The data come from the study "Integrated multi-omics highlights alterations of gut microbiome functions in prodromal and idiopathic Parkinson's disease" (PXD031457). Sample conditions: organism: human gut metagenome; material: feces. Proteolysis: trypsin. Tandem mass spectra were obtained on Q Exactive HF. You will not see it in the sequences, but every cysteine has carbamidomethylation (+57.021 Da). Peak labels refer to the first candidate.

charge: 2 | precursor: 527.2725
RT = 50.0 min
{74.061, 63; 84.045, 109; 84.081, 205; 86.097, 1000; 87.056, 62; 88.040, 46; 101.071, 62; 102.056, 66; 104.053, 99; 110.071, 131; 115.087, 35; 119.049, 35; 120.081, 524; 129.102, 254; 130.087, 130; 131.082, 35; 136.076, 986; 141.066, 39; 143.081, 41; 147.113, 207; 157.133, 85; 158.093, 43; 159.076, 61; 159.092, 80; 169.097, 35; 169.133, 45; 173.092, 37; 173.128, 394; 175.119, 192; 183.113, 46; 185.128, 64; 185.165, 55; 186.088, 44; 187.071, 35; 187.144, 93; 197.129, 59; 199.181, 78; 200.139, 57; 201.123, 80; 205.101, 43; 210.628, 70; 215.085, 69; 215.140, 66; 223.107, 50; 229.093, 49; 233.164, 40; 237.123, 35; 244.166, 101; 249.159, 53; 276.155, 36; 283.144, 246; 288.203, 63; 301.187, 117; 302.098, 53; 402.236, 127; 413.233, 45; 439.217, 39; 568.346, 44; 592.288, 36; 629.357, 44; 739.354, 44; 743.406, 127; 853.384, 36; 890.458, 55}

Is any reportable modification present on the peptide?
Negative.

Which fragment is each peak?
y1 +K 147.113
y2 +P 244.166
y3 +G 301.187
y4 +T 402.236
y6 +NI 629.357
y7 +N 743.406
y1-H2O 129.102
y1-NH3 130.087
y5-H2O 2+ 249.159
a2 283.144
internal-TG-CO 131.082
internal-TG-H2O 141.066
internal-TG 159.076
internal-IT-CO 187.144
internal-IT-H2O 197.129
internal-IT 215.140
internal-NN 229.093
Imm-T 74.061
Imm-K-NH3 84.081
Imm-L/I 86.097
Imm-N 87.056
Imm-F 120.081
Imm-Y 136.076

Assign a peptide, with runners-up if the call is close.
YFNNITGPK, 99%